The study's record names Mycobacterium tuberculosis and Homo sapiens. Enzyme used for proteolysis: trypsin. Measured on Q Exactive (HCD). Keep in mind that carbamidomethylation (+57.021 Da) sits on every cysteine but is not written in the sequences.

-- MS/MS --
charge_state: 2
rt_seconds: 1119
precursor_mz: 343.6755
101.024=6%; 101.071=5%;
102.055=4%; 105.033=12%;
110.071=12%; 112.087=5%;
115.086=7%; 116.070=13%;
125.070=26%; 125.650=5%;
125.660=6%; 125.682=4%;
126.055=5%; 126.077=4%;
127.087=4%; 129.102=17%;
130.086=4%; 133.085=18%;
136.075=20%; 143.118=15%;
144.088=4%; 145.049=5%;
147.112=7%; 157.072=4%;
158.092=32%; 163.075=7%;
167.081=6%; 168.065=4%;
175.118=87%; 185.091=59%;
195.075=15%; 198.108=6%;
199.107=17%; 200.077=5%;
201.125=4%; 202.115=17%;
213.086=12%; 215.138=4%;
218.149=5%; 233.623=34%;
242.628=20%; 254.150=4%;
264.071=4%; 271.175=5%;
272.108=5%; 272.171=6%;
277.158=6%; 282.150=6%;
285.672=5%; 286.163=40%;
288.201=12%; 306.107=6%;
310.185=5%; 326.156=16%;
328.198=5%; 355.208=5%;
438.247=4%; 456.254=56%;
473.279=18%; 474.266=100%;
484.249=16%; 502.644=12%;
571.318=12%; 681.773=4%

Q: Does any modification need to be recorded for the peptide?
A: No modifications to list.

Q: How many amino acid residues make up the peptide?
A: 7 residues in total.

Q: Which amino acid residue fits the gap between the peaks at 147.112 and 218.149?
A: The gap is 71.037, which matches alanine (A), residue mass 71.037.

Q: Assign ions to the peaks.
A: {"147.112": "y_1", "218.149": "y_2", "474.266": "y_5", "571.318": "y_6", "286.163": "y_6^2", "213.086": "b_2", "129.102": "y_1-H2O", "130.086": "y_1-NH3", "201.125": "y_2-NH3", "195.075": "b_2-H2O", "185.091": "a_2"}

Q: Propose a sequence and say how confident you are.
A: DPAANAK (prob. 95%)

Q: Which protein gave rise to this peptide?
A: Uncharacterized protein (ERS007661_04368, A0A655AR51, Mycobacterium tuberculosis), residues 35 to 41.

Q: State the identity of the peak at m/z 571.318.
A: m/z 571.318 = y_6; the last 6 residues (PAANAK), charge 1+.

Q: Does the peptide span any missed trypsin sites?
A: No missed sites.